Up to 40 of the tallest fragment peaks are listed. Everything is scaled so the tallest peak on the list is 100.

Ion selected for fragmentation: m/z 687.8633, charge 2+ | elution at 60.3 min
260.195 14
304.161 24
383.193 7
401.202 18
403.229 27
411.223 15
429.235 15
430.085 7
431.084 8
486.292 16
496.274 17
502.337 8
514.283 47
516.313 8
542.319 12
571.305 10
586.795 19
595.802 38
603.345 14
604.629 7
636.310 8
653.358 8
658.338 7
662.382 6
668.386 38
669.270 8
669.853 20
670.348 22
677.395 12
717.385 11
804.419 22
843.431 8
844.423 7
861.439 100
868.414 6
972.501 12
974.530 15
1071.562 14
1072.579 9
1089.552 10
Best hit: ALTDIGSNSLVER (confidence 0.99)
Mods: none; Theoretical neutral mass: 1373.7151 Da; Error: -2.2 ppm; Backbone bonds with an ion: 10 of 12; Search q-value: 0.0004; Order not shown by the fragments: A1-L2, E12-R13
Fragment matches:
y2 304.161
y3 403.229
y4 516.313
y5 603.345
y6 717.385
y7 804.419
y8 861.439
y9 974.530
y10 1089.552
y11 2+ 595.802
b4 401.202
b5 514.283
b6 571.305
b7 658.338
b10 972.501
b11 1071.562
y8-H2O 843.431
y8-NH3 844.423
y11-H2O 2+ 586.795
b4-H2O 383.193
b5-H2O 496.274
a5 486.292
SLVE internal 429.235

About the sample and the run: Protease: trypsin. Recorded with CID fragmentation (instrument: LTQ Orbitrap Velos).